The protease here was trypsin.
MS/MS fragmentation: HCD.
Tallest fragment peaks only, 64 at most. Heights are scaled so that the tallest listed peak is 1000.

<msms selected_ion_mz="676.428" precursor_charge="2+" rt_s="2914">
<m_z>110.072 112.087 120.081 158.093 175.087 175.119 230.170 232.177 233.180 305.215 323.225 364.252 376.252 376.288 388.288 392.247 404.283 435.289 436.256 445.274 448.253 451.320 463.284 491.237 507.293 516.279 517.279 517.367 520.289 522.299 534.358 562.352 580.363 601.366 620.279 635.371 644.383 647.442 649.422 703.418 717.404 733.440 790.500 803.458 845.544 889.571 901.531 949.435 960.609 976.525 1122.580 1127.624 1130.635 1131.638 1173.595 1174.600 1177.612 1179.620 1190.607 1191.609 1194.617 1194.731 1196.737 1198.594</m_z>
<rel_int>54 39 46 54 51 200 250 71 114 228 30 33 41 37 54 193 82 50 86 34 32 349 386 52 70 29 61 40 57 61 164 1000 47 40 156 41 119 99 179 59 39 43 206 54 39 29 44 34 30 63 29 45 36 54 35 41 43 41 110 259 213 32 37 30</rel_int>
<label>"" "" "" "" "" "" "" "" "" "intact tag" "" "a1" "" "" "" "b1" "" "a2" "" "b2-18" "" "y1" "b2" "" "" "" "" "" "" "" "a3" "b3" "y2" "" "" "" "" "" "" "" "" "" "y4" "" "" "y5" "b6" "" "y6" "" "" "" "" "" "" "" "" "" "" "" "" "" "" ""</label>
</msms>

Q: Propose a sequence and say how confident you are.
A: (tmtpro)-SAVIPEK(tmtpro)
Confidence: 0.90
Competing matches: -

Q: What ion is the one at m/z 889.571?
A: m/z 889.571 corresponds to y5, i.e. the last 5 residues (VIPEK), charge 1+.

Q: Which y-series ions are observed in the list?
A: y1, y2, y4, y5 and y6.